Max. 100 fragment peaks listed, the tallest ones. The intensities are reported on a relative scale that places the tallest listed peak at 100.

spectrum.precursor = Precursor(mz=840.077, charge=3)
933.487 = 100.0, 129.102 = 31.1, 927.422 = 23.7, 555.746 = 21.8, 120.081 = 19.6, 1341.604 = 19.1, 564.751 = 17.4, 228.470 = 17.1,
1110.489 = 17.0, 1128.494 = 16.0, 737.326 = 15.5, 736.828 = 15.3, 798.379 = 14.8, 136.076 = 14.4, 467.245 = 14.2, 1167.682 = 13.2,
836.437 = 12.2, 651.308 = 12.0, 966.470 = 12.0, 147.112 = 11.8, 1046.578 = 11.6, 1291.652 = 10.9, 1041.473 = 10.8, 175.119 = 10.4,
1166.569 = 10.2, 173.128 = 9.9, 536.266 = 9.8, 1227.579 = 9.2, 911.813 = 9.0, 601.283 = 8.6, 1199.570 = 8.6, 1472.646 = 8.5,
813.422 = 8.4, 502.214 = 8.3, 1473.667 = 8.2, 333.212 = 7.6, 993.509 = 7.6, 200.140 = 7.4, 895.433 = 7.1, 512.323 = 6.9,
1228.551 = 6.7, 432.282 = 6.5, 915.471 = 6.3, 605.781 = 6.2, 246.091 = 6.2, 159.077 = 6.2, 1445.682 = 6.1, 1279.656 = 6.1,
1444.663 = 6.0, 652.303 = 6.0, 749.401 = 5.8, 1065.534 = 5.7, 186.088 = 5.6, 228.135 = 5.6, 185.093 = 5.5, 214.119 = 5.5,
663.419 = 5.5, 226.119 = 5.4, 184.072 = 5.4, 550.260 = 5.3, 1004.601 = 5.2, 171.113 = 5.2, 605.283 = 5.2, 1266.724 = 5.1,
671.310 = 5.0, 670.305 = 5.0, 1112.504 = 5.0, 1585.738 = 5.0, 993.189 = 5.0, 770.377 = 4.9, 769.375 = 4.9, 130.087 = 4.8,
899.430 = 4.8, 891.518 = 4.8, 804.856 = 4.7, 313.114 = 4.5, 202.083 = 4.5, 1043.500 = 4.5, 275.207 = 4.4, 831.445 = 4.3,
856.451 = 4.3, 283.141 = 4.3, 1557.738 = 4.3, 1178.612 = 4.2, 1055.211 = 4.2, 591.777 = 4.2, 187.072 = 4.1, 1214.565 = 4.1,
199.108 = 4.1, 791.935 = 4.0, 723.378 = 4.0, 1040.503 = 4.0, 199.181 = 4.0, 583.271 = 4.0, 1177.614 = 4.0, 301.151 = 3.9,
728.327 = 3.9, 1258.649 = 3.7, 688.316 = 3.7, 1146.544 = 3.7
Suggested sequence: RETYTFENSVNMLPSSTEVSVK (prob. 99%)
Modifications: none
Chemical formula: C108H172N28O39S
Calculated monoisotopic mass: 2517.2057 Da
Cleavages seen: 15 of 21
Protein's organism: Homo sapiens
Observed mass: 2517.209 Da
Residues the ladder does not order: R1-Y4, S16-E18, S20-V21
Peak identities:
- 147.112: y1
- 333.212: y3
- 432.282: y4
- 749.401: y7
- 836.437: y8
- 933.487: y9
- 467.245: y9++
- 1046.578: y10
- 1177.614: y11
- 1291.652: y12
- 550.260: b4
- 651.308: b5
- 798.379: b6
- 927.422: b7
- 1041.473: b8
- 1128.494: b9
- 564.751: b9++
- 1227.579: b10
- 1341.604: b11
- 671.310: b11++
- 1472.646: b12
- 736.828: b12++
- 1585.738: b13
- 129.102: y1-H2O
- 130.087: y1-NH3
- 915.471: y9-H2O
- 1110.489: b9-H2O
- 555.746: b9-H2O++
- 605.283: b10-H2O++
- 605.781: b10-NH3++
- 770.377: a6
- 899.430: a7
- 1199.570: a10
- 1557.738: a13
- 184.072: internal NS-H2O
- 185.093: internal PS
- 202.083: internal NS
- 214.119: internal VN
- 246.091: internal NM
- 283.141: internal NSV-H2O
- 301.151: internal NSV
- 502.214: internal PSSTE
- 601.283: internal PSSTEV
- 120.081: immonium F
- 136.076: immonium Y
- 737.326: b12++ iso1
- 1178.612: y11 iso1

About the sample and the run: Sample source (organism): Homo sapiens. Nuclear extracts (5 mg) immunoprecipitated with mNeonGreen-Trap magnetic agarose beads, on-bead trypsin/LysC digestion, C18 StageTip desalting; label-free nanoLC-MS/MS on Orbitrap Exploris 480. Sample details: strain: HEK-293T; material: nuclear extract; extract: mNeonGreen-Trap immunoprecipitation. Enzymatic digestion was performed using trypsin. Precursors were fragmented using HCD; instrument: Orbitrap Exploris 480.